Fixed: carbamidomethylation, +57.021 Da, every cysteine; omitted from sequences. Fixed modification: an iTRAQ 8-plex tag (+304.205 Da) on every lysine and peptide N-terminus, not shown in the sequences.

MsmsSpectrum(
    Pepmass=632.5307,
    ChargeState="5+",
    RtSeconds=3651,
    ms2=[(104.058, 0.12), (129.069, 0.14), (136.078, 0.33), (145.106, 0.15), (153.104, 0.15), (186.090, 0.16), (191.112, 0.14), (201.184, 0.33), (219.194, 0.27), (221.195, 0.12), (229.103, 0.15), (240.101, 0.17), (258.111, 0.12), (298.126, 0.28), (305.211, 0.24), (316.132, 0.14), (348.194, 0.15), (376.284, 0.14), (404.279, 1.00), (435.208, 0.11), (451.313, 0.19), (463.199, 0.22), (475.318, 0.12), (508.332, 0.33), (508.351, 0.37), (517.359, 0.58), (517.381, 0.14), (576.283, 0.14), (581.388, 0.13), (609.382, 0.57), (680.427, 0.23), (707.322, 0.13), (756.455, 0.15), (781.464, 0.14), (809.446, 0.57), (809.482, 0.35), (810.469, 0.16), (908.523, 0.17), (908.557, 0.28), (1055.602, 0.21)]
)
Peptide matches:
- VLYEVFPMSFLMEQAGGQAFTGK, high
Molecular formula: C132[13C]14H224N32[15N]2O39S2 | Theoretical neutral mass: 3157.6442 Da | Precursor error: -8.6 ppm | Bond coverage: 10 of 22 | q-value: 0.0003 | Species: Arachis hypogaea | Order taken from the database: P7-A19
Peak labels: 451.313 = y1, 508.332 = y2, 609.382 = y3, 756.455 = y4, 404.279 = b1, 517.359 = b2, 680.427 = b3, 809.482 = b4, 908.523 = b5, 1055.602 = b6, 810.469 = y5-NH3, 376.284 = a1, 316.132 = PMS internal, 463.199 = FPMS internal, 576.283 = PMSFL internal, 707.322 = PMSFLM internal, 136.078 = immonium Y, 305.211 = intact tag

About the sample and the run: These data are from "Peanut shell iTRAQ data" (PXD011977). The sample was sourced from Arachis hypogaea. Recorded for this sample: run type: fraction series; material: shell; extract: high-pH reversed-phase peptide fraction; itraq channels: mixed treatment conditions. Enzyme used for proteolysis: trypsin. Source instrument: TripleTOF 5600.